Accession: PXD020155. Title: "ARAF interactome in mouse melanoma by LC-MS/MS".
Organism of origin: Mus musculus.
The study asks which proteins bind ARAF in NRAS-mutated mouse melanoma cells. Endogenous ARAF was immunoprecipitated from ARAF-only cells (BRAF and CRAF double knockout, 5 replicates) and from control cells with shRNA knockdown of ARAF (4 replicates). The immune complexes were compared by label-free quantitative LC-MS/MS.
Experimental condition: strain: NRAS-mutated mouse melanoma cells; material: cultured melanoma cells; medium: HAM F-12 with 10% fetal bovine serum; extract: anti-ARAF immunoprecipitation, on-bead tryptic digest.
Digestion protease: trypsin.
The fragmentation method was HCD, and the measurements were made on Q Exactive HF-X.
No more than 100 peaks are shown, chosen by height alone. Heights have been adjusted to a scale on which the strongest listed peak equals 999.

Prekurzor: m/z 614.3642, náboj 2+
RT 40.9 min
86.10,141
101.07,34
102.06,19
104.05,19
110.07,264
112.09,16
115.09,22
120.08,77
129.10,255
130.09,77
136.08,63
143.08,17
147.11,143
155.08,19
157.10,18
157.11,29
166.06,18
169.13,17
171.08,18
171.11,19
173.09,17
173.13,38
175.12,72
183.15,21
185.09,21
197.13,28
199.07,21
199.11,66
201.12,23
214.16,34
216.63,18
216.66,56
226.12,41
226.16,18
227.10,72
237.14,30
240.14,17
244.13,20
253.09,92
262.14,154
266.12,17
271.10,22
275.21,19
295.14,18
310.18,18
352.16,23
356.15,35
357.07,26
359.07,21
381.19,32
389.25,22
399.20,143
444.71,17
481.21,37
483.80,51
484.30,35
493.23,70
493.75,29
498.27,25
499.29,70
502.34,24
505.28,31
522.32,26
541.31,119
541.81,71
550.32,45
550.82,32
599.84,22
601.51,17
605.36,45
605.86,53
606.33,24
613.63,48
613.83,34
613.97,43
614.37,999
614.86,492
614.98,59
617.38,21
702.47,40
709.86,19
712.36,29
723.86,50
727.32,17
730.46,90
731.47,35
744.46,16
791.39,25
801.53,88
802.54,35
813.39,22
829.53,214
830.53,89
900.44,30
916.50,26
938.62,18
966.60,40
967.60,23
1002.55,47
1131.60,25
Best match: RILFSIVHDK
How sure: confident, 99%
Other candidates: -
Modified residues: none; Chemical formula: C57H94N16O14; Precursor error: +0.2 ppm; Share of listed intensity explained: 68%; Bond coverage: 5 of 9; Neutral mass: 1226.714 Da
Peak assignments: 86.10: immonium L/I, 110.07: immonium H, 112.09: immonium R-NH3, 120.08: immonium F, 129.10: y1-H2O, 130.09: y1-NH3, 147.11: y1, 173.13: internal SI-CO, 201.12: internal SI, 237.14: internal VH, 244.13: y2-H2O, 253.09: internal HD, 262.14: y2, 352.16: internal VHD, 381.19: y3-H2O, 399.20: y3, 483.80: b8++, 484.30: b8++ 13C, 498.27: y4, 541.31: b9++, 541.81: b9++ 13C, 605.36: p-H2O++, 605.86: p-NH3++, 614.37: p++, 614.86: p++ 13C, 617.38: b5, 702.47: a6, 730.46: b6, 731.47: b6 13C, 801.53: a7, 802.54: a7 13C, 829.53: b7, 830.53: b7 13C, 966.60: b8, 967.60: b8 13C